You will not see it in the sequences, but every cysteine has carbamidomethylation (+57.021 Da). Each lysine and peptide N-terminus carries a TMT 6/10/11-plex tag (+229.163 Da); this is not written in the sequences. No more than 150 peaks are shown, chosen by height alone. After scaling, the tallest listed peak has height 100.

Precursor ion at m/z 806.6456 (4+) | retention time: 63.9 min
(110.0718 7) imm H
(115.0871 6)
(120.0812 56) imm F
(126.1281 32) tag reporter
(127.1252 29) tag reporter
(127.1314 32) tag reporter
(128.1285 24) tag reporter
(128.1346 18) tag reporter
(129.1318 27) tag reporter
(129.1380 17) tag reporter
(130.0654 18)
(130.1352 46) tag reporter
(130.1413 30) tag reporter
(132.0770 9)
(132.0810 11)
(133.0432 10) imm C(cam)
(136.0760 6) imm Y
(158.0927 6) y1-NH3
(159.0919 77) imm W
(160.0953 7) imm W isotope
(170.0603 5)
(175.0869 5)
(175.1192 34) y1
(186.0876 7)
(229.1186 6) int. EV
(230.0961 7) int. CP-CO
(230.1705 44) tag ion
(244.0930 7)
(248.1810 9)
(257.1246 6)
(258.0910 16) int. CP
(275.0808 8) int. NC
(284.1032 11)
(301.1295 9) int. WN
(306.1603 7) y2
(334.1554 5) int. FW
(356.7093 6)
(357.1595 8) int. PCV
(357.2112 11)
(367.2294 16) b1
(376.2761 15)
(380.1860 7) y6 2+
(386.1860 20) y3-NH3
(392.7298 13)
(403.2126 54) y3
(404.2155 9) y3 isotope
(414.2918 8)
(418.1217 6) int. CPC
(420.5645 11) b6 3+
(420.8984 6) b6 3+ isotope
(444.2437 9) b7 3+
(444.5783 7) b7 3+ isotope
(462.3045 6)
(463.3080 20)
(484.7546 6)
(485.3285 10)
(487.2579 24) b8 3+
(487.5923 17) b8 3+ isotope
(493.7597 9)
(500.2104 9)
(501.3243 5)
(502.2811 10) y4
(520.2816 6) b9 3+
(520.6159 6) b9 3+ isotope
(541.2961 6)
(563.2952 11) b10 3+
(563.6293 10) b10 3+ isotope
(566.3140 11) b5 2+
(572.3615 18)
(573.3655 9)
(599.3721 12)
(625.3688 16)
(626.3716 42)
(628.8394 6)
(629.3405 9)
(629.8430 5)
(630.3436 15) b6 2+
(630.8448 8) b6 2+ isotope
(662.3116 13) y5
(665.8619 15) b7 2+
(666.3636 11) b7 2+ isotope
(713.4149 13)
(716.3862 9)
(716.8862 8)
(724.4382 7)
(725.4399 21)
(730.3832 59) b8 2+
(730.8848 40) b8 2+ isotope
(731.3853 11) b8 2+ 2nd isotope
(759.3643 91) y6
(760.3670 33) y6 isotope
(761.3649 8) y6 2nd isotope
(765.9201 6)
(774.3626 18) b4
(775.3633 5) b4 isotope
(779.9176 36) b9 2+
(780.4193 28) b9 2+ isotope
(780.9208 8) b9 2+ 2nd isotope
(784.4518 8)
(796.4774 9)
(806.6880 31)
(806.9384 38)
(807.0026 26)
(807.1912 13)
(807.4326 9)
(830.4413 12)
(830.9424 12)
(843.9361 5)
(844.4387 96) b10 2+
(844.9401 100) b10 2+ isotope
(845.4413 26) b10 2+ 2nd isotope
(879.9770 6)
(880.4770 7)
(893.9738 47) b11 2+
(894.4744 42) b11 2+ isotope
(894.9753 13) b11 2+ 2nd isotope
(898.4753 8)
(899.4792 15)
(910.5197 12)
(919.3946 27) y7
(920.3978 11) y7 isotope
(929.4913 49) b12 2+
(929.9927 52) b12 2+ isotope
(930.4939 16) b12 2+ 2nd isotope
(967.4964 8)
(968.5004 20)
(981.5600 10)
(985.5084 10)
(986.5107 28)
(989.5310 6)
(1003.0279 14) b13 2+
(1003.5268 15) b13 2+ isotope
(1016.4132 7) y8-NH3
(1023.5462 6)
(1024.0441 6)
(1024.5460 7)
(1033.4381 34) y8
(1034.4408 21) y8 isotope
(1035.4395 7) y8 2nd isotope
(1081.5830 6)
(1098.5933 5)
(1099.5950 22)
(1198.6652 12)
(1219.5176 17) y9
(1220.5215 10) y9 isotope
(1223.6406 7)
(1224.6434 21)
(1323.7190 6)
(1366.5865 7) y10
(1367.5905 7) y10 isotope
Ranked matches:
1. HYEDKQAEVEVAFWNCPCVPMR	99%
Chemical formula: C137[13C]8H217N35[15N]2O40S3 | Theoretical neutral mass: 3222.5455 Da | Precursor error: +2.4 ppm | Explained intensity: 70% | Bond coverage: 19 of 21 | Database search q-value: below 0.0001 | Source protein: Ferredoxin-thioredoxin reductase, catalytic chain (Synpcc7942_1734, Q31MF5) | Residues: 63-84 | Observed mass: 3222.553 Da

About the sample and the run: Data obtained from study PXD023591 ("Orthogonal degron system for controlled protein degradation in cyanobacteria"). This one is from Synechococcus elongatus PCC 7942 = FACHB-805. Sample details: strain: PCC 7942; method: TMT labelling, nanoLC-MS/MS Q Exactive HF-X, HCD DDA; mixed conditions: uninduced, 2 h induced, 4 h induced degron system (3 replicates each). Protein cleavage by trypsin.